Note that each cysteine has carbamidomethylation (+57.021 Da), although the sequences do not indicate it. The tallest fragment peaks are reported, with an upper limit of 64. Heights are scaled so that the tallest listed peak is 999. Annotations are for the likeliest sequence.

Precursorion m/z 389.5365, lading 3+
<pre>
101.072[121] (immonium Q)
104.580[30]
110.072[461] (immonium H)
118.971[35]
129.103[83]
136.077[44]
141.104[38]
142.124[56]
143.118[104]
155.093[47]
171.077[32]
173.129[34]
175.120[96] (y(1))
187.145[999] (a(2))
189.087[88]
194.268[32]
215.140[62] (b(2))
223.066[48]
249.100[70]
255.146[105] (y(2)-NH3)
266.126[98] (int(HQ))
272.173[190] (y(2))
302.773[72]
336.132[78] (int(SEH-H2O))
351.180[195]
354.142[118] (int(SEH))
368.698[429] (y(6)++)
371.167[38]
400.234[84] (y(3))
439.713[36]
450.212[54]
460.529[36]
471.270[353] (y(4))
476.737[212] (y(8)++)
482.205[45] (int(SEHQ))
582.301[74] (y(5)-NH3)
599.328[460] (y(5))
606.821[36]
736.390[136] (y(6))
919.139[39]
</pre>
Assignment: TLSEHQAQPR
Confidence: almost certain, 99%
Modified residues: none | Calculated mass: 1165.5840 Da | Precursor mass error: +3.2 ppm | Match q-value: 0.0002 | Protein match: Fibrinogen C domain containing 1 (Fibcd1, D4ADA1) | Residues the ladder does not order: T1-L2, S3-E4

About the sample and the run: Organisms in this study: Mus musculus and Rattus norvegicus. Proteolysis was carried out with trypsin. Fragmentation: HCD.